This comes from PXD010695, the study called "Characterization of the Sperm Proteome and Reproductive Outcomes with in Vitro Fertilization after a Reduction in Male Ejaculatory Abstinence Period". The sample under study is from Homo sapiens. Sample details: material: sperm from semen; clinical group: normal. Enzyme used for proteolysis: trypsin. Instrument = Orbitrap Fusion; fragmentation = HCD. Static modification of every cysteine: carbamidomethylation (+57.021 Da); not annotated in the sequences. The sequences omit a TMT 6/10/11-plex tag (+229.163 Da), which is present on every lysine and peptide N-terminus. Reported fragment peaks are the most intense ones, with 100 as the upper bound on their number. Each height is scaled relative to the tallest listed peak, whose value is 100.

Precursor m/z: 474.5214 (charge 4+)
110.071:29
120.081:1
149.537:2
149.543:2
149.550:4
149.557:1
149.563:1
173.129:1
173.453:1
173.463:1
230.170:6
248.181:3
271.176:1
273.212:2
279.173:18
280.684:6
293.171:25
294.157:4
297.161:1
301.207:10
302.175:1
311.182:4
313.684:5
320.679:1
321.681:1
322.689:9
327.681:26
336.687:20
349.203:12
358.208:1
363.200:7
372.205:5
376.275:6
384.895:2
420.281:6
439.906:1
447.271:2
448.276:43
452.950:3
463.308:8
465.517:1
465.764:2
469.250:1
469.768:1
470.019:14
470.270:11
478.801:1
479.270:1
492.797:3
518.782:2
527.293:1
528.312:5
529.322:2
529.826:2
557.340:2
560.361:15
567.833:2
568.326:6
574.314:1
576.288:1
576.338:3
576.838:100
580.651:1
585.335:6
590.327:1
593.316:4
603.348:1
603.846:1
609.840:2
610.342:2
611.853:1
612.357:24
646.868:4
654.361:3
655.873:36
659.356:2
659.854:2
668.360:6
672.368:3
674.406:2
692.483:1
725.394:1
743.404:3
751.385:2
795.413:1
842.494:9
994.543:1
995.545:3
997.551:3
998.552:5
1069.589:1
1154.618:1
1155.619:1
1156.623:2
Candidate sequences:
#1 AFHSAPGRPANPSK: near certain, 99%
PTMs: only the fixed ones
Elemental formula: C79[13C]8H137N23[15N]2O22
Error: -0.7 ppm
Explained intensity: 79%
Bond coverage: 11 of 13
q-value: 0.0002
Protein's organism: Homo sapiens
Order not shown by the fragments: G7-R8, P9-A10
Matched peaks: 110.071 -> imm. H, 120.081 -> imm. F, 230.170 -> cleaved tag, 273.212 -> a1, 280.684 -> y3²⁺, 293.171 -> b3²⁺, 301.207 -> b1, 311.182 -> int PGR, 327.681 -> b4-H2O²⁺, 336.687 -> b4²⁺, 363.200 -> b5-H2O²⁺, 372.205 -> b5²⁺, 376.275 -> y1, 384.895 -> y9³⁺, 420.281 -> a2, 448.276 -> b2, 463.308 -> y2, 470.019 -> prec-H2O⁴⁺, 470.270 -> prec-NH3⁴⁺, 479.270 -> int PGRPA, 518.782 -> b8-NH3²⁺, 527.293 -> b8²⁺, 528.312 -> y8²⁺, 557.340 -> a3, 560.361 -> y3, 567.833 -> y9-H2O²⁺, 568.326 -> y9-NH3²⁺, 576.838 -> y9²⁺, 585.335 -> b3, 593.316 -> int PGRPAN, 603.348 -> y10-H2O²⁺, 603.846 -> y10-NH3²⁺, 612.357 -> y10²⁺, 646.868 -> y11-H2O²⁺, 654.361 -> b4-H2O, 655.873 -> y11²⁺, 659.356 -> b11-H2O²⁺, 659.854 -> b11-H2O²⁺ M+1, 668.360 -> b11²⁺, 672.368 -> b4, 674.406 -> y4, 725.394 -> b5-H2O, 743.404 -> b5, 842.494 -> y6